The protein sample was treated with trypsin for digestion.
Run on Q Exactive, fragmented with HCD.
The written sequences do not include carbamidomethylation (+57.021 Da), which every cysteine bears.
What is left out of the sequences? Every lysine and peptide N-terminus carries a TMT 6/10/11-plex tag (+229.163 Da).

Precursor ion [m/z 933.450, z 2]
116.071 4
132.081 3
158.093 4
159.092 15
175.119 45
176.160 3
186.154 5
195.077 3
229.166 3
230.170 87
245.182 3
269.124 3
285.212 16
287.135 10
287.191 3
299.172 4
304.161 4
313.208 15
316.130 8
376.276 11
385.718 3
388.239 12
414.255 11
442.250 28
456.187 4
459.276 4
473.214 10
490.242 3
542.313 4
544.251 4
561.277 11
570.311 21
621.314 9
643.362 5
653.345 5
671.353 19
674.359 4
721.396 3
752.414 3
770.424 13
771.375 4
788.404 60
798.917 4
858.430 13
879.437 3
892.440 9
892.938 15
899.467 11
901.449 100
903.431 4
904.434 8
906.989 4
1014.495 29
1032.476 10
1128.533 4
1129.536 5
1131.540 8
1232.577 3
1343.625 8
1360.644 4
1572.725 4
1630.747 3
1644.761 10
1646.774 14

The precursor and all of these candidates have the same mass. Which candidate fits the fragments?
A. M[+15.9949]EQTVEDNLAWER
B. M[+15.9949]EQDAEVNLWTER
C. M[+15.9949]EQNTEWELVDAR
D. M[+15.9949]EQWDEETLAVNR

Answer: A
The matched b and y ions number 11 for A, 4 for B, 3 for C and 4 for D.

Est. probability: 0.99
Ions assigned:
m/z 175.119: y1
m/z 304.161: y2
m/z 490.242: y3
m/z 561.277: y4
m/z 674.359: y5
m/z 788.404: y6
m/z 903.431: y7
m/z 1032.476: y8
m/z 1131.540: y9
m/z 1232.577: y10
m/z 1360.644: y11
m/z 158.093: y1-NH3
m/z 287.135: y2-NH3
m/z 473.214: y3-NH3
m/z 544.251: y4-NH3
m/z 771.375: y6-NH3
m/z 1343.625: y11-NH3
m/z 442.250: b2-CH4SO
m/z 570.311: b3-CH4SO
m/z 671.353: b4-CH4SO
m/z 770.424: b5-CH4SO
m/z 899.467: b6-CH4SO
m/z 1014.495: b7-CH4SO
m/z 1128.533: b8-CH4SO
m/z 901.449: parent-CH4SO^2+
m/z 299.172: int. NLA
m/z 159.092: immonium W
m/z 230.170: whole tag
m/z 1129.536: b8-CH4SO 13C